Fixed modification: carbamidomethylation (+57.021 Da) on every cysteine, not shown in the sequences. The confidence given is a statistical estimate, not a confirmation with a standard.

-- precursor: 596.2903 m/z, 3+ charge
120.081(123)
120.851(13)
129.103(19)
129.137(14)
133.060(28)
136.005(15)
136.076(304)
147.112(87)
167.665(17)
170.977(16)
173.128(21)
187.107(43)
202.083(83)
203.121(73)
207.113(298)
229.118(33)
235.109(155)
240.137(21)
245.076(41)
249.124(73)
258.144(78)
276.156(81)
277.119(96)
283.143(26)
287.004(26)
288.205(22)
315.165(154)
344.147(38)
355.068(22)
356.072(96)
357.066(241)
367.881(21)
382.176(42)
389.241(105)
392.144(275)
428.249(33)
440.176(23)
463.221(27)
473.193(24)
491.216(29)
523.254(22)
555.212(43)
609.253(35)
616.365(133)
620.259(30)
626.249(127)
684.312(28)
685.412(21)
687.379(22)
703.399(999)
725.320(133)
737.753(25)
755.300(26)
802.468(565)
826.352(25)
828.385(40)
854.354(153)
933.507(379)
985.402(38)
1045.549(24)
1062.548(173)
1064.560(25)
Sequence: AYFEDVEMVSNLLEK
Probability: 99%
Also possible: none
Modifications: none
Elemental formula: C80H123N17O27S
Monoisotopic mass: 1785.8495 Da
Mass error: -0.2 ppm
Matched intensity: 82%
Bonds covered: 11 of 14
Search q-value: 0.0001
Peak assignments: 120.081 is imm(F), 129.103 is y1-H2O+, 136.076 is imm(Y), 147.112 is y1+, 187.107 is VS internal, 202.083 is SN internal, 207.113 is a2+, 229.118 is VE internal, 235.109 is b2+, 245.076 is ED internal, 249.124 is FE-CO internal, 258.144 is y2-H2O+, 276.156 is y2+, 277.119 is FE internal, 315.165 is SNL internal, 344.147 is EDV internal, 382.176 is b3+, 389.241 is y3+, 392.144 is FED internal, 428.249 is SNLL internal, 491.216 is FEDV internal, 555.212 is YFED internal, 616.365 is y5+, 626.249 is b5+, 703.399 is y6+, 725.320 is b6+, 802.468 is y7+, 854.354 is b7+, 933.507 is y8+, 985.402 is b8+, 1062.548 is y9+

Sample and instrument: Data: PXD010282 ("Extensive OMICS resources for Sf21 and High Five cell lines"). Organisms in this study: Spodoptera frugiperda and Trichoplusia ni. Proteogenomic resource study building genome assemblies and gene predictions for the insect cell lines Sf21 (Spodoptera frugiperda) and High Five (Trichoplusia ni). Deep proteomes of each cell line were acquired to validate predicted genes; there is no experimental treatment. The sample: strain: High Five; material: cells; extract: tryptic peptides, high pH reversed-phase prefractionated; method: MaxQuant Andromeda peak list, HCD FTMS. The enzyme used for digestion was trypsin. The peak lists were processed by MaxQuant, which moves fragments of known charge to their 1+ m/z.